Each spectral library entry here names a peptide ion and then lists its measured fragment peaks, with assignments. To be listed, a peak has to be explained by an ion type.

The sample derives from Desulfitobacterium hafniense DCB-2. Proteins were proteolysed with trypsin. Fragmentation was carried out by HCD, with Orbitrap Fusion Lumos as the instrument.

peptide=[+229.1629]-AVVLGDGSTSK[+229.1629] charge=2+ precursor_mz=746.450
230.172 999 intact tag
273.215 206 a1+
301.210 457 b1+
372.285 235 a2+
376.280 212 y1+
400.280 418 b2+
471.354 88 a3+
499.349 259 b3+
564.361 118 y3+
612.435 125 b4+
669.457 101 b5+
708.415 217 y5+
784.485 88 b6+
880.461 146 y7+
993.548 143 y8+
ID confidence: very high, 99%

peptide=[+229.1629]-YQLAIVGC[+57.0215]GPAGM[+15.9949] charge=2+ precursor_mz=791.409
159.078 274 y2-CH4SO+
166.055 213 y1+
223.076 292 y2+
226.120 182 int(GPA)
230.172 614 intact tag
283.142 93 int(GPAG)
391.168 189 y4+
393.237 241 b1+
448.189 137 y5+
521.297 373 b2+
606.387 109 a3+
634.381 402 b3+
677.423 89 a4+
705.419 999 b4+
818.504 495 b5+
917.572 129 b6+
ID confidence: very high, 99%

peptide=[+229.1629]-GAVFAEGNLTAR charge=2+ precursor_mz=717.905
120.082 128 immonium F
158.094 215 y1-NH3+
172.073 94 int(GN)
175.120 694 y1+
201.089 107 int(AE)
229.131 103 y2-NH3+
230.172 999 intact tag
246.158 109 y2+
259.199 129 a1+
287.194 296 b1+
301.117 83 int(EGN)
330.180 119 y3-NH3+
330.237 376 a2+
358.232 559 b2+
429.306 214 a3+
457.302 568 b3+
576.376 106 a4+
604.371 587 b4+
631.357 436 y6+
675.408 456 b5+
760.400 98 y7+
804.452 284 b6+
831.438 178 y8+
861.474 315 b7+
947.521 125 a8+
975.518 432 b8+
978.507 263 y9+
1077.576 171 y10+
ID confidence: very high, 99%

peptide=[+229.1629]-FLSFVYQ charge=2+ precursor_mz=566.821
120.082 241 immonium F
136.077 883 immonium Y
147.078 859 y1+
230.172 376 intact tag
293.116 82 y2-NH3+
310.143 234 y2+
349.247 75 a1+
377.242 406 b1+
462.332 68 a2+
490.328 356 b2+
549.365 83 a3+
559.350 301 b3-H2O+
577.360 999 b3+
696.435 480 a4+
706.420 293 b4-H2O+
724.429 783 b4+
795.503 154 a5+
823.499 244 b5+
ID confidence: very high, 99%